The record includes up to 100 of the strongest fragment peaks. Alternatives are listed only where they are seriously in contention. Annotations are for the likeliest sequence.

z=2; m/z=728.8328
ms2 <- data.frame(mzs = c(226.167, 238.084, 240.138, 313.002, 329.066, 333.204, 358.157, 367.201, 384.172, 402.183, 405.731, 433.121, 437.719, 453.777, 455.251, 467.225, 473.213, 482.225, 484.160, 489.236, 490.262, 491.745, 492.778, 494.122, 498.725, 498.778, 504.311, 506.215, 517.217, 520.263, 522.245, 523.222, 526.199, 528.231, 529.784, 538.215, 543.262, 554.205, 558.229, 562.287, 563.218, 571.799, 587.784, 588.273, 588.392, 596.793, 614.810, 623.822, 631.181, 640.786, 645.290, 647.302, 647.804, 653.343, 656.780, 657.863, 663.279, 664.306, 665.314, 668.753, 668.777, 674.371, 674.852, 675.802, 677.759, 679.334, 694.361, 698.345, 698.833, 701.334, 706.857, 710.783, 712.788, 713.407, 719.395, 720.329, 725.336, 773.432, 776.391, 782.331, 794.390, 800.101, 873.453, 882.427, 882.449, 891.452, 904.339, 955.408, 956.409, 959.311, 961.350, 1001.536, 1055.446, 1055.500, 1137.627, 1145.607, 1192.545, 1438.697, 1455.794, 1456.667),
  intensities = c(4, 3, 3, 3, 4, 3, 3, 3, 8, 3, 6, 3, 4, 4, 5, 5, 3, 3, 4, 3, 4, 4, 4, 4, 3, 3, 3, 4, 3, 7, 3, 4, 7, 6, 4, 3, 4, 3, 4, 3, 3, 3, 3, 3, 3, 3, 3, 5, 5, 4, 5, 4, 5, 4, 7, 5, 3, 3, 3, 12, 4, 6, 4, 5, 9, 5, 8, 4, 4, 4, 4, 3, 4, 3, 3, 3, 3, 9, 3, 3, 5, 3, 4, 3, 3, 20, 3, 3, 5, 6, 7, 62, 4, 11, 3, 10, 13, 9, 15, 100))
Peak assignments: y6 at 794.390 | y9 +SSS at 1055.500 | y10 +H at 1192.545 | y11(2+) +T at 647.302 | b3 +YTH at 402.183 | b6 +SSS at 663.279 | y10-NH3(2+) at 588.273 | b3-H2O at 384.172 | b5-H2O at 558.229 | p-NH3(2+) at 720.329 | p at 1456.667 | y11(2+)+i at 647.804
Best hit: YTHSSSYEQAQR (prob. 90%)
PTMs: none
Formula: C61H89N19O23
Mass error: +9.0 ppm
Intensity explained: 26%
Cleavages seen: 4 of 11
Order not shown by the fragments: Y7-R12

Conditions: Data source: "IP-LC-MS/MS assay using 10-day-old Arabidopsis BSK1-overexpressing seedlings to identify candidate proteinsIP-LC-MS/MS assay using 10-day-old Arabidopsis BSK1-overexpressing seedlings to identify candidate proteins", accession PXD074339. The sample was sourced from Arabidopsis thaliana. Sample details: material: seedlings; time: 10 days; extract: anti-GFP immunoprecipitation. Proteolysis was carried out with trypsin. Run on timsTOF Pro, fragmented with CID.